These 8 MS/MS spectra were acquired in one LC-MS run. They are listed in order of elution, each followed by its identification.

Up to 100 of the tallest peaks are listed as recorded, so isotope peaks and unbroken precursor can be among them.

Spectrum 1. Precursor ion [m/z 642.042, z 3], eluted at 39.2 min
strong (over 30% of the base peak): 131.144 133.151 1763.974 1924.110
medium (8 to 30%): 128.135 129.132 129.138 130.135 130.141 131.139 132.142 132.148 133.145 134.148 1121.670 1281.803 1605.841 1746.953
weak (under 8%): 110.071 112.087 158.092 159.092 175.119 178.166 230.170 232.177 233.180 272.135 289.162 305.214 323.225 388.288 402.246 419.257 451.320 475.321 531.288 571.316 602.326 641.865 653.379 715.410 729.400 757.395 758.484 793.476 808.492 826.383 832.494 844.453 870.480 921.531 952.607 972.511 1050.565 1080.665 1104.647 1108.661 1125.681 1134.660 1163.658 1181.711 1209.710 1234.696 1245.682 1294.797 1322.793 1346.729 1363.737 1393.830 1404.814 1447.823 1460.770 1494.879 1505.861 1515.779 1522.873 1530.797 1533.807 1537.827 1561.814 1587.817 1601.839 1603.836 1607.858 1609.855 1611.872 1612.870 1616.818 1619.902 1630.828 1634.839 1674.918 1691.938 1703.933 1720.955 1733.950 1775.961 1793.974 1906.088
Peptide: (tmtpro)-NTK(tmtpro)QEIAEINR
Reliability: 0.90
Molecular formula: C70[13C]14H144N20[15N]4O26; Bond coverage: 10 of 10; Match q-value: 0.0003
Fragment assignments: 112.087 is imm. R-NH3, 128.135 is reporter, 129.132 is reporter, 129.138 is reporter, 130.135 is reporter, 130.141 is reporter, 131.139 is reporter, 131.144 is reporter, 132.142 is reporter, 132.148 is reporter, 133.145 is reporter, 133.151 is reporter, 134.148 is reporter, 158.092 is y1-NH3, 175.119 is y1, 272.135 is y2-NH3, 289.162 is y2, 305.214 is intact tag, 402.246 is y3, 419.257 is b1, 531.288 is y4, 602.326 is y5, 715.410 is y6, 844.453 is y7, 952.607 is b3, 972.511 is y8, 1080.665 is b4, 1181.711 is a5, 1209.710 is b5, 1294.797 is a6, 1322.793 is b6, 1393.830 is b7, 1404.814 is y9, 1494.879 is a8, 1505.861 is y10, 1522.873 is b8, 1924.110 is prec

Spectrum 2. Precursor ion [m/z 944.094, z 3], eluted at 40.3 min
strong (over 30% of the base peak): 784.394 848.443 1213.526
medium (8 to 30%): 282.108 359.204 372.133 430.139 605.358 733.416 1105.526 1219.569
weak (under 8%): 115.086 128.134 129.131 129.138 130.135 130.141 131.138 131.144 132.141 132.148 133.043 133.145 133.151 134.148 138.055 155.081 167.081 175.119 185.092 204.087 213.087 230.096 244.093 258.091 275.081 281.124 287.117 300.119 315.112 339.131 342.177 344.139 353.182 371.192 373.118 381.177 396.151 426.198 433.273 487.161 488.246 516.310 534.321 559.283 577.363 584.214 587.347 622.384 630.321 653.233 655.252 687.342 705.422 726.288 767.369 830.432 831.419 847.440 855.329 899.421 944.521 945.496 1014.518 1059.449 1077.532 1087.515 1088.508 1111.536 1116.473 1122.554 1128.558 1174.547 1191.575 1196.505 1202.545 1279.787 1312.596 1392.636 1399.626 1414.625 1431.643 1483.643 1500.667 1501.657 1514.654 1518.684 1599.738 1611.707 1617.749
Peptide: (tmtpro)-QTAQDPC(cam)NPDSVPGC(cam)DPGAAEPSR
Reliability: 0.99
Molecular formula: C108[13C]7H181N33[15N]2O44S2; Bond coverage: 21 of 23; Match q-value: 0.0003
Fragment assignments: 128.134 is reporter, 129.131 is reporter, 129.138 is reporter, 130.135 is reporter, 130.141 is reporter, 131.138 is reporter, 131.144 is reporter, 132.141 is reporter, 132.148 is reporter, 133.043 is imm. C(cam), 133.145 is reporter, 133.151 is reporter, 134.148 is reporter, 155.081 is int. PG, 167.081 is int. PS-H2O, 175.119 is y1, 185.092 is int. PS, 213.087 is int. DP, 230.096 is int. PC(cam)-CO, 244.093 is int. QD, 258.091 is int. PC(cam), 275.081 is int. C(cam)N, 282.108 is int. PDS-H2O, 300.119 is int. PDS, 315.112 is int. PGC(cam), 342.177 is y3-NH3, 359.204 is y3, 372.133 is int. PC(cam)N, 373.118 is int. DPC(cam), 426.198 is int. PGAAE, 430.139 is int. PGC(cam)D, 433.273 is b1, 487.161 is int. DPC(cam)N, 488.246 is y4, 516.310 is b2-H2O, 534.321 is b2, 559.283 is y5, 577.363 is a3, 584.214 is int. PC(cam)NPD, 587.347 is b3-H2O, 605.358 is b3, 630.321 is y6, 687.342 is y7, 705.422 is a4, 733.416 is b4, 767.369 is y8-NH3, 784.394 is y8, 830.432 is b5-H2O, 831.419 is b5-NH3, 848.443 is b5, 899.421 is y9, 1059.449 is y10, 1077.532 is a7, 1087.515 is b7-H2O, 1105.526 is b7, 1116.473 is y11, 1191.575 is a8, 1196.505 is y12-NH3, 1202.545 is b8-NH3, 1213.526 is y12, 1219.569 is b8, 1312.596 is y13, 1399.626 is y14, 1414.625 is b10-NH3, 1431.643 is b10, 1500.667 is b11-H2O, 1514.654 is y15, 1518.684 is b11, 1599.738 is b12-H2O, 1611.707 is y16, 1617.749 is b12

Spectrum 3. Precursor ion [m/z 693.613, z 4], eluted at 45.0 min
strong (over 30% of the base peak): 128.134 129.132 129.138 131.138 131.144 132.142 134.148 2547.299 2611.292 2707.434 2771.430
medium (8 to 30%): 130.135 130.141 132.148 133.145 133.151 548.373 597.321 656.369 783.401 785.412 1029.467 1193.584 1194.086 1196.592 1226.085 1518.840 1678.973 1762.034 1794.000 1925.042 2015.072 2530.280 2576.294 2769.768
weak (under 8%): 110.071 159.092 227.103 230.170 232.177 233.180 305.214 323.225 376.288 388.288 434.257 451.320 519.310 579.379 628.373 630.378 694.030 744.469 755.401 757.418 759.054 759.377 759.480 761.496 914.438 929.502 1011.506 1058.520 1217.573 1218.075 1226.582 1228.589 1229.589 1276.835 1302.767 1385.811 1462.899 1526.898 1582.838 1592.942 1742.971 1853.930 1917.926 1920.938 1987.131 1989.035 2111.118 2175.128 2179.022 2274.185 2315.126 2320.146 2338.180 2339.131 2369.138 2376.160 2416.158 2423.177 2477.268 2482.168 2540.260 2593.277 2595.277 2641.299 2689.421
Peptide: (tmtpro)-EYWMDSEGEM(ox)K(tmtpro)PGRK(tmtpro)
Reliability: 0.90
Molecular formula: C103[13C]21H194N24[15N]6O36S2; Bond coverage: 8 of 14; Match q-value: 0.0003
Fragment assignments: 128.134 is reporter, 129.132 is reporter, 129.138 is reporter, 130.135 is reporter, 130.141 is reporter, 131.138 is reporter, 131.144 is reporter, 132.142 is reporter, 132.148 is reporter, 133.145 is reporter, 133.151 is reporter, 134.148 is reporter, 159.092 is imm. W, 305.214 is intact tag, 434.257 is b1, 451.320 is y1, 597.321 is b2, 744.469 is y4-NH3, 755.401 is a3, 761.496 is y4, 783.401 is b3, 914.438 is b4, 929.502 is y11²⁺, 1029.467 is b5, 1276.835 is y6-CH4SO, 1462.899 is y8-CH4SO, 1526.898 is y8, 1678.973 is y10-CH4SO, 1742.971 is y10, 1794.000 is y11-CH4SO, 1925.042 is y12-CH4SO, 1989.035 is y12, 2111.118 is y13-CH4SO, 2175.128 is y13, 2274.185 is y14-CH4SO, 2338.180 is y14, 2771.430 is prec

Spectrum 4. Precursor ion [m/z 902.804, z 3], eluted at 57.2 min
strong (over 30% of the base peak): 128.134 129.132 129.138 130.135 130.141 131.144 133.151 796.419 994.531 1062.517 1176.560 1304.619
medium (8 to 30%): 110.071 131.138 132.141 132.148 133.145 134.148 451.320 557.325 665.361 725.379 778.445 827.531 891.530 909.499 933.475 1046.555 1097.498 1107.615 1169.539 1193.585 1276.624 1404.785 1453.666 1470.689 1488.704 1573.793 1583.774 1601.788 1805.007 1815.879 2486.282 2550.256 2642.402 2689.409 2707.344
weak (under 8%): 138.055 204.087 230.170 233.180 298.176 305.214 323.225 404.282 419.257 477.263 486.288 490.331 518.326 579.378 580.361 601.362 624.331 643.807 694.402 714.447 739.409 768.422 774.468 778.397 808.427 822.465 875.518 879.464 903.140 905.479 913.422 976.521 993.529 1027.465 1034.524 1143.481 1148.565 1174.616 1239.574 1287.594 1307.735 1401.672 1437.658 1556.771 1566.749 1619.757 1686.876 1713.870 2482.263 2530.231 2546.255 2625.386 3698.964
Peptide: (tmtpro)-NVM(ox)LLPVGSADDGAHSQNEK(tmtpro)
Reliability: 0.99
Molecular formula: C102[13C]14H190N28[15N]4O39S; Bond coverage: 13 of 19; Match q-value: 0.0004
Fragment assignments: 110.071 is imm. H, 128.134 is reporter, 129.132 is reporter, 129.138 is reporter, 130.135 is reporter, 130.141 is reporter, 131.138 is reporter, 131.144 is reporter, 132.141 is reporter, 132.148 is reporter, 133.145 is reporter, 133.151 is reporter, 134.148 is reporter, 305.214 is intact tag, 419.257 is b1, 451.320 is y1, 490.331 is a2, 518.326 is b2, 580.361 is y2, 601.362 is b3-CH4SO, 665.361 is b3, 694.402 is y3, 714.447 is b4-CH4SO, 778.445 is b4, 822.465 is y4, 827.531 is b5-CH4SO, 891.530 is b5, 909.499 is y5, 1046.555 is y6, 1174.616 is y8, 1619.757 is y13, 1815.879 is y15

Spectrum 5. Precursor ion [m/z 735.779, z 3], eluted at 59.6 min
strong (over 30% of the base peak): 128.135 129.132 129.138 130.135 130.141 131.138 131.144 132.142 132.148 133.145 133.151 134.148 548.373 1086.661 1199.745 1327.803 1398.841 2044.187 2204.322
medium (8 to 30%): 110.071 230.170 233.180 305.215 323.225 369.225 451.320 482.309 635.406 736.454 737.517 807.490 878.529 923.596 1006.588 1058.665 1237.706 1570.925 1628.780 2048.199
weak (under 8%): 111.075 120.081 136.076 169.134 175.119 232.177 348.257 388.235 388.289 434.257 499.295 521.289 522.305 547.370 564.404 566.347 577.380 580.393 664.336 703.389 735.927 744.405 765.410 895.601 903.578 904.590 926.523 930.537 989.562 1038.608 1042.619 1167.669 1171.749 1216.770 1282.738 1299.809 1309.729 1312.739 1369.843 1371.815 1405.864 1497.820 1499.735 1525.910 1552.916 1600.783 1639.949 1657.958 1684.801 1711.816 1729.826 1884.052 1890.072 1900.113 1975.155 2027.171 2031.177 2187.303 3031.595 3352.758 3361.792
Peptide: (tmtpro)-K(tmtpro)WYIQAATSPK(tmtpro)
Reliability: 0.99
Molecular formula: C85[13C]21H168N18[15N]6O25; Bond coverage: 9 of 10; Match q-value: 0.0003
Fragment assignments: 128.135 is reporter, 129.132 is reporter, 129.138 is reporter, 130.135 is reporter, 130.141 is reporter, 131.138 is reporter, 131.144 is reporter, 132.142 is reporter, 132.148 is reporter, 133.145 is reporter, 133.151 is reporter, 134.148 is reporter, 136.076 is imm. Y, 305.215 is intact tag, 451.320 is y1, 548.373 is y2, 635.406 is y3, 737.517 is b1, 807.490 is y5, 878.529 is y6, 895.601 is a2, 923.596 is b2, 989.562 is y7-NH3, 1006.588 is y7, 1058.665 is a3, 1086.661 is b3, 1171.749 is a4, 1199.745 is b4, 1282.738 is y9, 1299.809 is a5, 1327.803 is b5, 1398.841 is b6, 1552.916 is b8-H2O, 1570.925 is b8, 1639.949 is b9-H2O, 1657.958 is b9

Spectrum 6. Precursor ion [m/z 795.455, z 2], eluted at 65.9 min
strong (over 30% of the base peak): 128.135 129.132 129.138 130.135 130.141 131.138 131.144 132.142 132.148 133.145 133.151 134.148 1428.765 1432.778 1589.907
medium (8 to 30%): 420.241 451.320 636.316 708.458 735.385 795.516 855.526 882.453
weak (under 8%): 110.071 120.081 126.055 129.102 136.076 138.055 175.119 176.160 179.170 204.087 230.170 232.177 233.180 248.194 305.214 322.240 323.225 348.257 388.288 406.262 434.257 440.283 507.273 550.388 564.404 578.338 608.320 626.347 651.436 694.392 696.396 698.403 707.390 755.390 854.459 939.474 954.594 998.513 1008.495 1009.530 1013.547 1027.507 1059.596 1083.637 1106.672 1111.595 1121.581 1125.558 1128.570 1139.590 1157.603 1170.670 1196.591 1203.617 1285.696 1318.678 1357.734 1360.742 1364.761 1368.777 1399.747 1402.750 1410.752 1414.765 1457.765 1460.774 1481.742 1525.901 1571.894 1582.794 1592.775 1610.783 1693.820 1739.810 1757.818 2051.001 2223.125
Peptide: (tmtpro)-DSEVFGSLK(tmtpro)
Reliability: 0.99
Molecular formula: C59[13C]14H118N12[15N]4O22; Bond coverage: 8 of 8; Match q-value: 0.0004
Fragment assignments: 120.081 is imm. F, 128.135 is reporter, 129.132 is reporter, 129.138 is reporter, 130.135 is reporter, 130.141 is reporter, 131.138 is reporter, 131.144 is reporter, 132.142 is reporter, 132.148 is reporter, 133.145 is reporter, 133.151 is reporter, 134.148 is reporter, 305.214 is intact tag, 420.241 is b1, 451.320 is y1, 507.273 is b2, 564.404 is y2, 608.320 is a3, 636.316 is b3, 651.436 is y3, 707.390 is a4, 708.458 is y4, 735.385 is b4, 854.459 is a5, 855.526 is y5, 882.453 is b5, 939.474 is b6, 954.594 is y6, 1008.495 is b7-H2O, 1083.637 is y7, 1111.595 is a8, 1121.581 is b8-H2O, 1139.590 is b8, 1170.670 is y8, 1589.907 is prec

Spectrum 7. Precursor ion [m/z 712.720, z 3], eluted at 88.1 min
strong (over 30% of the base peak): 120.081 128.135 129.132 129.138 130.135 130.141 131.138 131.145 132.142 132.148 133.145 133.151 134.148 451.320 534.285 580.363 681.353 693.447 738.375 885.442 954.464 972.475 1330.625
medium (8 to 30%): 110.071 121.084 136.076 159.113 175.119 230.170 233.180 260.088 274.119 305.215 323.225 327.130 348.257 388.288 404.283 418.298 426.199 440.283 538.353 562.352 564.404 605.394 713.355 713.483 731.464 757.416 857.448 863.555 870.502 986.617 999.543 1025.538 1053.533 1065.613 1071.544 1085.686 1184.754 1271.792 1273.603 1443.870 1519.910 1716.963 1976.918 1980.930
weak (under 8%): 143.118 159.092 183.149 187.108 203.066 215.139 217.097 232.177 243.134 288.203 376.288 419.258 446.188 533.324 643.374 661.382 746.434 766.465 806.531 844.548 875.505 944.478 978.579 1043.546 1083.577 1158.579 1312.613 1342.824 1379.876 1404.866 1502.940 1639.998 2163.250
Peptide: (tmtpro)-NDFGFSVSDGLLEK(tmtpro)
Reliability: 0.99
Molecular formula: C84[13C]14H152N18[15N]4O30; Bond coverage: 13 of 13; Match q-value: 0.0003
Fragment assignments: 120.081 is imm. F, 121.084 is imm. F M+1, 128.135 is reporter, 129.132 is reporter, 129.138 is reporter, 130.135 is reporter, 130.141 is reporter, 131.138 is reporter, 131.145 is reporter, 132.142 is reporter, 132.148 is reporter, 133.145 is reporter, 133.151 is reporter, 134.148 is reporter, 159.113 is int. SV-CO, 187.108 is int. SV, 203.066 is int. SD, 215.139 is int. LE-CO, 243.134 is int. LE, 260.088 is int. SDG, 305.215 is intact tag, 419.258 is b1, 451.320 is y1, 534.285 is b2, 562.352 is y2-H2O, 580.363 is y2, 681.353 is b3, 693.447 is y3, 738.375 is b4, 806.531 is y4, 857.448 is a5, 863.555 is y5, 885.442 is b5, 944.478 is a6, 954.464 is b6-H2O, 972.475 is b6, 978.579 is y6, 1043.546 is a7, 1053.533 is b7-H2O, 1065.613 is y7, 1071.544 is b7, 1158.579 is b8, 1273.603 is b9, 1312.613 is b10-H2O, 1330.625 is b10

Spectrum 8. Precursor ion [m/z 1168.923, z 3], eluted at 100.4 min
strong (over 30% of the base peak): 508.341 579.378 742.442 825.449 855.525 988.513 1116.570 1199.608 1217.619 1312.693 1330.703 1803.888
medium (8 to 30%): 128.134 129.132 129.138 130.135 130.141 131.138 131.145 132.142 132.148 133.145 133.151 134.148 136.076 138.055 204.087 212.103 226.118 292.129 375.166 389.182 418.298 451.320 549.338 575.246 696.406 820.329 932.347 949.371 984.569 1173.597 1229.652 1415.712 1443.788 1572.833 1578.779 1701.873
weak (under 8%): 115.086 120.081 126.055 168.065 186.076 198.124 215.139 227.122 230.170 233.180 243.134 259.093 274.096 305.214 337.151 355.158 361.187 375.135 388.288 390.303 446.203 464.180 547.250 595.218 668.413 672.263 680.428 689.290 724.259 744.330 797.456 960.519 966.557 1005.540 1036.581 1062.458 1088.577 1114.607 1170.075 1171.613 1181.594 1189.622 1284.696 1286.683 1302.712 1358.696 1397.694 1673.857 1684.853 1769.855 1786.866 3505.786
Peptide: (tmtpro)-LMFEYQTLLEEPQYGENMEIYAGK(tmtpro)
Reliability: 0.99
Molecular formula: C147[13C]14H244N30[15N]4O48S2; Bond coverage: 21 of 23; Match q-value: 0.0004
Fragment assignments: 120.081 is imm. F, 128.134 is reporter, 129.132 is reporter, 129.138 is reporter, 130.135 is reporter, 130.141 is reporter, 131.138 is reporter, 131.145 is reporter, 132.142 is reporter, 132.148 is reporter, 133.145 is reporter, 133.151 is reporter, 134.148 is reporter, 136.076 is imm. Y, 198.124 is int. PQ-CO, 215.139 is int. TL, 226.118 is int. PQ, 227.122 is int. PQ M+1, 243.134 is int. LE, 259.093 is int. EE, 292.129 is int. YQ, 305.214 is intact tag, 337.151 is int. EPQ-H2O, 355.158 is int. EPQ, 375.135 is int. ENM, 389.182 is int. PQY, 390.303 is a1, 418.298 is b1, 446.203 is int. PQYG, 451.320 is y1, 464.180 is int. YGEN, 508.341 is y2, 549.338 is b2, 575.246 is int. PQYGE, 579.378 is y3, 668.413 is a3, 689.290 is int. PQYGEN, 696.406 is b3, 742.442 is y4, 797.456 is a4, 825.449 is b4, 855.525 is y5, 960.519 is a5, 966.557 is y6-H2O, 984.569 is y6, 988.513 is b5, 1088.577 is a6, 1116.570 is b6, 1189.622 is a7, 1199.608 is b7-H2O, 1217.619 is b7, 1229.652 is y8, 1302.712 is a8, 1312.693 is b8-H2O, 1330.703 is b8, 1358.696 is y9, 1397.694 is y10-H2O, 1415.712 is y10, 1443.788 is b9, 1572.833 is b10, 1578.779 is y11, 1684.853 is b11-NH3, 1701.873 is b11, 1786.866 is y13-NH3, 1803.888 is y13

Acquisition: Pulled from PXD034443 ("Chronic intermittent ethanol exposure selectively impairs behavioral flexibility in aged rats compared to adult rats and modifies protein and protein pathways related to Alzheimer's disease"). Derived from Rattus norvegicus. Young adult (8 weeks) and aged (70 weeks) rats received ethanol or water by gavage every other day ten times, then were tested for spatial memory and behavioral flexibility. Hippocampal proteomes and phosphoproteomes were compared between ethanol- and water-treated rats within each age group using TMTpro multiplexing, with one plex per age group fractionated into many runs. enzyme=trypsin. Instrument used: Q Exactive HF.